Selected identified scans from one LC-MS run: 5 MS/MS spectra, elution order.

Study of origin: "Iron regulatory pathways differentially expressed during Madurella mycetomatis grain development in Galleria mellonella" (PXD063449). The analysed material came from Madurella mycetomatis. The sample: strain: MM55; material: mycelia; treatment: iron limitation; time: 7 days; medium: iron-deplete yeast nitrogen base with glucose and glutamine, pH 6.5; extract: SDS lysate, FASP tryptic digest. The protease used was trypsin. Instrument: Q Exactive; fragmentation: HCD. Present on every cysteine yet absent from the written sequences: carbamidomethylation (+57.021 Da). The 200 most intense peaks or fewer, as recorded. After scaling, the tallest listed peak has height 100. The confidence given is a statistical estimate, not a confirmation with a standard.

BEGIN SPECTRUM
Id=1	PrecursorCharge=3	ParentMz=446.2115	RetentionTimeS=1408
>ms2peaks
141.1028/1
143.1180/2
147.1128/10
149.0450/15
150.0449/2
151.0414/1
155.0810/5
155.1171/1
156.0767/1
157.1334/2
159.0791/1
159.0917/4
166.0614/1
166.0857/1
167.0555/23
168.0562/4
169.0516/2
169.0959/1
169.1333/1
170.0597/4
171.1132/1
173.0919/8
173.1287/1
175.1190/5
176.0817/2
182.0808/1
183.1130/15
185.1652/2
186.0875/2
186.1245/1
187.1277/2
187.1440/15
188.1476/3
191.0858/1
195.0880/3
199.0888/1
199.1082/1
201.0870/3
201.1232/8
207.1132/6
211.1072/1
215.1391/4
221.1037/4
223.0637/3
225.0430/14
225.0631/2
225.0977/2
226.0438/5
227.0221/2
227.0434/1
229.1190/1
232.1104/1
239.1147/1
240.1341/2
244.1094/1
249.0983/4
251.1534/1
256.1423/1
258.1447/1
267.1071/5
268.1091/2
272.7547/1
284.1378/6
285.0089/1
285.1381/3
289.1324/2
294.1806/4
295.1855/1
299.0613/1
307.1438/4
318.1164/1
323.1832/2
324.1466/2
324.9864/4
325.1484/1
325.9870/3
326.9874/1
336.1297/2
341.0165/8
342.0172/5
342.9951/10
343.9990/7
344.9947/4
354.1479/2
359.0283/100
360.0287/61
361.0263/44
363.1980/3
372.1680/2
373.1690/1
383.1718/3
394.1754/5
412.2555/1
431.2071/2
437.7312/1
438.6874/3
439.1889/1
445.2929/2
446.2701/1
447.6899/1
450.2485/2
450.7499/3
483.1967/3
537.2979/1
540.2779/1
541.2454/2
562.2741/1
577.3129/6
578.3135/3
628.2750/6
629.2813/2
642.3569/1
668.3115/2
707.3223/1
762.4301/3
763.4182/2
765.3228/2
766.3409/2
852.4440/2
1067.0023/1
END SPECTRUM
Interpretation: EVTIEHSFSCK
Match probability: 90%
Peak assignments:
147.1128: y1
201.1232: a2
628.2750: y5
394.1754: y3
307.1438: y2
383.1718: y6^2
438.6874: y7-H2O^2
541.2454: y4
289.1324: y2-H2O
629.2813: y5 isotope
211.1072: b2-H2O
229.1190: b2
439.1889: y7-H2O^2 isotope

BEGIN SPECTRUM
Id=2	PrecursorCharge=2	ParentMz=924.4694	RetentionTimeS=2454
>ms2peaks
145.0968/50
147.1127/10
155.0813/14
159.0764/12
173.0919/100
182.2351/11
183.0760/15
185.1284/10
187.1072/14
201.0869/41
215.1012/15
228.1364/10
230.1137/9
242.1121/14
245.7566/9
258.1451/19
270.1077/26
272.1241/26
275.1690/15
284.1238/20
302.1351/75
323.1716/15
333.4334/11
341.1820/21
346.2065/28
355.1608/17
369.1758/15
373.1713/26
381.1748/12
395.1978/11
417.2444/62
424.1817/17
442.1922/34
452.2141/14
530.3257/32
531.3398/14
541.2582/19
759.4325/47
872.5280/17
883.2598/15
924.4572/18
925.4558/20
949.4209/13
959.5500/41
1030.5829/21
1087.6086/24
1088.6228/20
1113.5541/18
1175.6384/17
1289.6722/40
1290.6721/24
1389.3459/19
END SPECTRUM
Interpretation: TAEASVDSGASLTQLAAQK
Match probability: 99%
Peak assignments:
173.0919: b2
302.1351: b3
417.2444: y4
145.0968: a2
759.4325: y7
201.0869: int(AE)
959.5500: y9
1289.6722: y13
442.1922: b5-H2O
530.3257: y5
346.2065: y3
373.1713: b4
272.1241: int(AEA)
1087.6086: y11
1290.6721: y13 isotope
1030.5829: y10
284.1238: b3-H2O
541.2582: b6-H2O
258.1451: y2-NH3
872.5280: y8
355.1608: b4-H2O
275.1690: y2
183.0760: int(AE-H2O)
215.1012: int(VD)
187.1072: int(SV)
155.0813: b2-H2O
159.0764: int(AS)
147.1127: y1
185.1284: int(LA)
230.1137: int(TQ)

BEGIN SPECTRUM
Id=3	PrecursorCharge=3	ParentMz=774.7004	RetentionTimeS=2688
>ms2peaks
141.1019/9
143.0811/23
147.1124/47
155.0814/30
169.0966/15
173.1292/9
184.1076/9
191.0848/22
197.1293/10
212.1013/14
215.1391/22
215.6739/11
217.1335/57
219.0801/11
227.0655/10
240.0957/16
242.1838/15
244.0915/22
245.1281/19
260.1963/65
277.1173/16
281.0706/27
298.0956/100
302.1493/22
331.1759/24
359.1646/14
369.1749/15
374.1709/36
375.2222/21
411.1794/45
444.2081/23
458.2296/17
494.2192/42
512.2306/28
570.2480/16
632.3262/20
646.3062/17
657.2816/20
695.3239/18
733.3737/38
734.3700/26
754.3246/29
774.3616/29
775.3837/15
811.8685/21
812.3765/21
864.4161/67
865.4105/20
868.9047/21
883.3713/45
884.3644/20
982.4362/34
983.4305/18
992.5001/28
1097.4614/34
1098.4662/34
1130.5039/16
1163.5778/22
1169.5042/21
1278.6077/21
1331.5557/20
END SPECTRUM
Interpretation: VGGPFELTDQDGNKMTEQDLK
Match probability: 99%
Peak assignments:
864.4161: y7
260.1963: y2
147.1124: y1
733.3737: y6
374.1709: int(PFE)
992.5001: y8
302.1493: int(GPF)
1163.5778: y10
811.8685: y14^2
1278.6077: y11
812.3765: y14^2 isotope
375.2222: y3
632.3262: y5
695.3239: y12-NH3^2
212.1013: int(GGP)

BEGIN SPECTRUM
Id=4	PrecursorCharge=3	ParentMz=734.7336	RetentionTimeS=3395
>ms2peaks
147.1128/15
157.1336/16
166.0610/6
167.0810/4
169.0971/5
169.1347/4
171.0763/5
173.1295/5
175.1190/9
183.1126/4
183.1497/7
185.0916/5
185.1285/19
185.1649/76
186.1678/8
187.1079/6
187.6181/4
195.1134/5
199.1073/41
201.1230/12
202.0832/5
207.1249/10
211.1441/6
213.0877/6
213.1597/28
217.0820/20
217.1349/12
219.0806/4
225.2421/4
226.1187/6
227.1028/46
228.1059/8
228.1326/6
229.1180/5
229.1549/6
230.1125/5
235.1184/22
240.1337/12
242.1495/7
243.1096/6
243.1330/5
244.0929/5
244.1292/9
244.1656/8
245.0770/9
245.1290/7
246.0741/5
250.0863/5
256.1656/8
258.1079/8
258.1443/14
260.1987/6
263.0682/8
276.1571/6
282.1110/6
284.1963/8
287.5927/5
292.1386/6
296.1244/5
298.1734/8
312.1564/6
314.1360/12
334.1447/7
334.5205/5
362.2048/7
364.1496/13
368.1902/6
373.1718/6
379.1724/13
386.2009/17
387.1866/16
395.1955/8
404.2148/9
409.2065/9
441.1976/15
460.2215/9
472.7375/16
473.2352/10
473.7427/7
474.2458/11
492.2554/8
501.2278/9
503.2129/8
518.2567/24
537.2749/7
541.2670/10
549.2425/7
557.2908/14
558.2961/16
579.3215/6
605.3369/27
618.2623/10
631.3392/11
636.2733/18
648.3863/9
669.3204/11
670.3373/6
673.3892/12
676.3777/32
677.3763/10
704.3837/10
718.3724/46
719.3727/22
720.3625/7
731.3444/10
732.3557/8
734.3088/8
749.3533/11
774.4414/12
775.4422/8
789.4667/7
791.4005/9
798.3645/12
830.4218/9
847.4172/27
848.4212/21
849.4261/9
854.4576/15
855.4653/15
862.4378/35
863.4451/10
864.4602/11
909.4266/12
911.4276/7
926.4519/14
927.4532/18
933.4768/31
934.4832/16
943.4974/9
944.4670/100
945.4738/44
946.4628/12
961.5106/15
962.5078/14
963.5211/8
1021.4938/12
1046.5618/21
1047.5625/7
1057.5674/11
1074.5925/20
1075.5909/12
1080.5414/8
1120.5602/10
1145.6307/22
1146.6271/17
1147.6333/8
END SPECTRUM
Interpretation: VIAADPHGSILALPESLNQEK
Match probability: 99%
Peak assignments:
944.4670: y8
185.1649: a2
718.3724: y6
945.4738: y8 isotope
213.1597: b2
847.4172: y7
605.3369: int(PHGSIL)
518.2567: y4
719.3727: y6 isotope
1145.6307: b12
848.4212: y7 isotope
1074.5925: b11
1146.6271: b12 isotope
386.2009: y3-H2O
472.7375: y8^2
387.1866: y3-NH3
147.1128: y1
961.5106: b10
962.5078: b10 isotope
258.1443: y2-H2O
926.4519: y8-H2O
379.1724: int(PHGS)
1075.5909: b11 isotope
314.1360: int(PES)
631.3392: y5
669.3204: int(PESLNQ)
473.2352: y8^2 isotope
830.4218: b9-H2O
404.2148: y3
501.2278: y4-NH3
943.4974: b10-H2O
849.4261: y7 2nd isotope
284.1963: b3
1147.6333: b12 2nd isotope
186.1678: a2 isotope
258.1079: int(AAD)
256.1656: int(IAA)
492.2554: int(PHGSI)
292.1386: int(PHG)
276.1571: y2
296.1244: int(PES-H2O)

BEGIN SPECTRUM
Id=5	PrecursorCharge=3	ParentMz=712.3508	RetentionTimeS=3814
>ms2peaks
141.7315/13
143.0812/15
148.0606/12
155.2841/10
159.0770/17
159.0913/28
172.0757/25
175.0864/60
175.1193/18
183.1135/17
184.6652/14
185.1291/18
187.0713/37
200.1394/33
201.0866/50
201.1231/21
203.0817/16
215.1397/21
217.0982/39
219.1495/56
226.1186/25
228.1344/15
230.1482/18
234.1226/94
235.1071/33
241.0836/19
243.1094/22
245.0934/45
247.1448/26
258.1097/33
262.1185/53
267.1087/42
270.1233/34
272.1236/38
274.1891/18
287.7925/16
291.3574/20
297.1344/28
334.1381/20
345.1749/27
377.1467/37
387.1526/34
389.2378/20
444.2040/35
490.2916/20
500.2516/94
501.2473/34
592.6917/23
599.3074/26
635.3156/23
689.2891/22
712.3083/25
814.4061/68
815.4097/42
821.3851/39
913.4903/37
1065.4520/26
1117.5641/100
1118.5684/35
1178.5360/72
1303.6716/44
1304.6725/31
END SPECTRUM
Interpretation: NFDAAEALSVGFVSQVHESK
Match probability: 90%
Peak assignments:
1117.5641: y10
234.1226: a2
500.2516: y4
814.4061: y7
262.1185: b2
245.0934: b2-NH3
1303.6716: y12
815.4097: y7 isotope
272.1236: int(AAE)
913.4903: y8
377.1467: b3
1118.5684: y10 isotope
387.1526: int(DAAE)
258.1097: int(DAA)
1304.6725: y12 isotope
345.1749: y3-H2O
599.3074: y5
334.1381: int(FDA)